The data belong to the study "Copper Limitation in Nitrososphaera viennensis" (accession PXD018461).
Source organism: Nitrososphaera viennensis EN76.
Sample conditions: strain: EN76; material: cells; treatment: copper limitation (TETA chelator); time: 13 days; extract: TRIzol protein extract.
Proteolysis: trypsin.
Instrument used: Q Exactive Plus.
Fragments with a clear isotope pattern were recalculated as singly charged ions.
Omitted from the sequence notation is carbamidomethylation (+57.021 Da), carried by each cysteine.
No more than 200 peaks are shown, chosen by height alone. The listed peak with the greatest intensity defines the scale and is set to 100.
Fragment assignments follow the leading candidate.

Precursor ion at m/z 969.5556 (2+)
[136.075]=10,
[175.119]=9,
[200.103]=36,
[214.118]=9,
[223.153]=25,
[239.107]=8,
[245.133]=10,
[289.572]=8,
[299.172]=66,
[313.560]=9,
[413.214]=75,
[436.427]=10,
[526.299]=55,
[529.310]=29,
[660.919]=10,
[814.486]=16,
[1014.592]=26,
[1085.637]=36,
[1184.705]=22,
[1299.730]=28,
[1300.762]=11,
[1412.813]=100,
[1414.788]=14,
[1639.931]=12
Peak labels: 175.12 y(1), 200.10 b(2), 214.12 internal VN, 299.17 b(3), 413.21 b(4), 526.30 b(5), 529.31 y(4), 814.49 y(7), 1014.59 y(9), 1085.64 y(10), 1184.71 y(11), 1299.73 y(12), 1412.81 y(13), 1639.93 y(15)
First choice: [+43.0058]-GVVNILDVASILATPKER
Probability correct: 0.90
Mods: carbamylation on the N-terminus
Chemical formula: C85H148N24O27
Calculated mass: 1937.0946 Da
Mass error: +1.1 ppm
Cleavages seen: 11 of 17
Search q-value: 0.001
Protein: Putative inosine-5'-monophosphate dehydrogenase (NVIE_023640, A0A060HJ75)
Neutral mass: 1937.097 Da
Stretches of unproven order: G1-V2, S10-I11, L12-T14, P15-E17